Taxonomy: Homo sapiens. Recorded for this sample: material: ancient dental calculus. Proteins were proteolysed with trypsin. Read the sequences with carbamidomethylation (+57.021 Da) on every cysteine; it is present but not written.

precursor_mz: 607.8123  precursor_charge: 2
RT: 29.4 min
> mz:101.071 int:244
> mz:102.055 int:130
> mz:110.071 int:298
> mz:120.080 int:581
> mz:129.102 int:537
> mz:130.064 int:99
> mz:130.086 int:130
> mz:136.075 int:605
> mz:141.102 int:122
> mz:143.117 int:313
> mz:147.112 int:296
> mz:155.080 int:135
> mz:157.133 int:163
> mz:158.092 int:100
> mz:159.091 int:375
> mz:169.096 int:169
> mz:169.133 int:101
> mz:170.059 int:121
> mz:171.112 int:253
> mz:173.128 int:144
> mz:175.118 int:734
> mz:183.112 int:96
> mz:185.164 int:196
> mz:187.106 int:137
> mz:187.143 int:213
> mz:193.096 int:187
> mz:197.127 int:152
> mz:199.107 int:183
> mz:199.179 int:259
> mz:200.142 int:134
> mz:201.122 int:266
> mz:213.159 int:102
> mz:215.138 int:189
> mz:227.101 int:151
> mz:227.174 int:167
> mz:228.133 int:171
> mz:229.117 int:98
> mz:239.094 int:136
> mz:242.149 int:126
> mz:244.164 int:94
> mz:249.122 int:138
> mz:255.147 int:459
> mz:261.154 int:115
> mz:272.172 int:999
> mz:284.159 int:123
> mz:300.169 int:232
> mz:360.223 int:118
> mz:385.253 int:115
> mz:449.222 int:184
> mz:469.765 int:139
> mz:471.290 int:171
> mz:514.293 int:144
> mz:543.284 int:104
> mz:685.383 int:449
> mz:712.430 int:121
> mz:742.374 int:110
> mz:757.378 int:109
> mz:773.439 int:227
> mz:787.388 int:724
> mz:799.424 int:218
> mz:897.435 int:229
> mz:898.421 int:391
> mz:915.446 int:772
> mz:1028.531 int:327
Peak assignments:
- 175.118: y1
- 272.172: y2
- 385.253: y3
- 514.293: y4
- 787.388: y7
- 915.446: y8
- 1028.531: y9
- 300.169: b2
- 158.092: y1-NH3
- 897.435: y8-H2O
- 898.421: y8-NH3
- 449.222: y8-H2O²⁺
- 101.071: imm. Q
- 102.055: imm. E
- 159.091: imm. W
Top hit: WLQGSQ(+0.98)ELPR [0.95]
PTMs: deamidation on Q6
Mass error: +0.7 ppm
Measured neutral mass: 1213.610 Da
Residues whose order the peaks leave open: G4-Q6